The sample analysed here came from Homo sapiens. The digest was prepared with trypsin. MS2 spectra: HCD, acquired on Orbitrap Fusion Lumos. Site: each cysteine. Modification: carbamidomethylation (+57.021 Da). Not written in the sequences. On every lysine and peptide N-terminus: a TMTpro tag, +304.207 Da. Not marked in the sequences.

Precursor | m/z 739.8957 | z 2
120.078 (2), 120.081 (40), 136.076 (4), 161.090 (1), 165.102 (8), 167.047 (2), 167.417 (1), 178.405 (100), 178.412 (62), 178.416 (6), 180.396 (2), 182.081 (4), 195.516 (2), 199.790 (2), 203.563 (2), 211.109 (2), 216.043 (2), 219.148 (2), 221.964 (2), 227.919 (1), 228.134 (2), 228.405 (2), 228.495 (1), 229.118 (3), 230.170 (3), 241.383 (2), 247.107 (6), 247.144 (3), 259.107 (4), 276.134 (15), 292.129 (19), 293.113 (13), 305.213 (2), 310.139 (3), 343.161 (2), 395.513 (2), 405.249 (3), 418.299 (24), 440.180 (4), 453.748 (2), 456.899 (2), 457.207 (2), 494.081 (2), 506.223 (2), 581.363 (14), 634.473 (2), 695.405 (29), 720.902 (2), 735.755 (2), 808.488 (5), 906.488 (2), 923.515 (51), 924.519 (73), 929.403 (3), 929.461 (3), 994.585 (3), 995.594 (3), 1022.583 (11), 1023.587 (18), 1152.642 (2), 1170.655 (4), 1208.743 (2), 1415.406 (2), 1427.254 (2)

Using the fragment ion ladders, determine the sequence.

Precursor m/z 739.8957 at 2+ works out to 1477.777 Da neutral mass.

Series: y; read from: C-terminus; start: water plus a proton (19.018):
y1 182.081: +163.063 = Y
y2 310.139: +128.058 = Q
y3 457.207: +147.068 = F
MH+ minus the last y ion: 1021.58 = residues left unassigned

From a start of one proton (1.007), the b ions read from the N-terminal end:
b1 418.299: +417.292 = L/I with the terminal +304.21
b2 581.363: +163.064 = Y
b3 695.405: +114.042 = N
b4 808.488: +113.083 = L/I
b5 923.515: +115.027 = D
b6 1022.583: +99.068 = V
Subtract the last b ion from the whole peptide (MH+, less water): 438.19 = residues left unassigned

The match is LYNLDVFQY (calculated mass 1477.778 Da). Note that the steps do not separate L from I.

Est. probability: 99%
Assigned peaks:
- 120.081: immonium F
- 136.076: immonium Y
- 182.081: y1
- 292.129: y2-H2O
- 293.113: y2-NH3
- 305.213: intact tag
- 310.139: y2
- 343.161: int NLD
- 418.299: b1
- 440.180: y3-NH3
- 457.207: y3
- 506.223: int YNLD
- 581.363: b2
- 695.405: b3
- 808.488: b4
- 906.488: b5-NH3
- 923.515: b5
- 994.585: a6
- 995.594: a6 iso1
- 1022.583: b6